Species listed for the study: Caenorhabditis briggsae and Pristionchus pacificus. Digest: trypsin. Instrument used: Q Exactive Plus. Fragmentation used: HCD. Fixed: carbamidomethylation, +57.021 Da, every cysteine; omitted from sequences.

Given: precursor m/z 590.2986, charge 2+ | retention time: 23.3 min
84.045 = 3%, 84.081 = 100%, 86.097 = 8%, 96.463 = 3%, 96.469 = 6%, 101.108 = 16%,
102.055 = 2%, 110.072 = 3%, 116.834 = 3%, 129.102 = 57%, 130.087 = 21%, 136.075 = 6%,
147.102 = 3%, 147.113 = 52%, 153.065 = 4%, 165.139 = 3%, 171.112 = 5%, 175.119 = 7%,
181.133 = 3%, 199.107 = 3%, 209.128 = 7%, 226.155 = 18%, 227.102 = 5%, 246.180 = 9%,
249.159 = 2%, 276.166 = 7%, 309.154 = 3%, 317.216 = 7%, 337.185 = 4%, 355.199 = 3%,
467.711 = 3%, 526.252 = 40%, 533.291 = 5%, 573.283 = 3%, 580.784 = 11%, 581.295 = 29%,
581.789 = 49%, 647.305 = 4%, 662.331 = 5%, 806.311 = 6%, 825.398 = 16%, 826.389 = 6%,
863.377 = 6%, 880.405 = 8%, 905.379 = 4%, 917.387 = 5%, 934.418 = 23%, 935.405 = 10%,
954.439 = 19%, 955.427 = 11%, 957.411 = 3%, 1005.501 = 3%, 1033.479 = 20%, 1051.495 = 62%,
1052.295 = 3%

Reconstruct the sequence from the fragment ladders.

The neutral mass is 1178.583 Da for the 2+ precursor at m/z 590.2986.

y ladder from the C-terminus, baseline water + proton = 19.018:
y1 147.113: +128.095 = K
y2 246.180: +99.067 = V
y3 317.216: +71.036 = A
y5 533.291: +216.075 = a gap consistent with D + T, or E + S
y6 662.331: +129.040 = E
y7 825.398: +163.067 = Y
y8 954.439: +129.041 = E
y9 1051.495: +97.056 = P
Subtract the last y ion from the whole peptide (MH+): 128.09 = K

b series, read from the N-terminus, starting from a proton (1.007):
b2 226.155: +225.148 = a gap consistent with K + P
b3 355.199: +129.044 = E
b5 647.305: +292.106 = a gap consistent with E + Y
b7 863.377: +216.072 = a gap consistent with D + T, or E + S
b8 934.418: +71.041 = A
b9 1033.479: +99.061 = V
Last b -> MH+ - H2O (whole peptide): 128.10 = K

Combined: KPEYE<216.072>AVK. These steps give only the mass of each gap.

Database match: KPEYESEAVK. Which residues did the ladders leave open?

SE accounts for the 216.072 gap (calc. 216.075).
Peptide mass: 1178.582 Da (calculated).

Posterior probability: 99%
Peak assignments: 147.11 = y1+, 246.18 = y2+, 317.22 = y3+, 533.29 = y5+, 662.33 = y6+, 825.40 = y7+, 954.44 = y8+, 1051.50 = y9+, 526.25 = y9++, 226.16 = b2+, 355.20 = b3+, 647.31 = b5+, 863.38 = b7+, 934.42 = b8+, 467.71 = b8++, 1033.48 = b9+, 129.10 = y1-H2O+, 130.09 = y1-NH3+, 209.13 = b2-NH3+, 337.19 = b3-H2O+, 917.39 = b8-NH3+, 101.11 = a1+, 581.30 = parent-H2O++, 581.79 = parent-NH3++, 171.11 = internal AV, 199.11 = internal PE-CO, 227.10 = internal PE, 84.05 = imm. E-H2O, 84.08 = imm. K-NH3, 102.06 = imm. E, 136.08 = imm. Y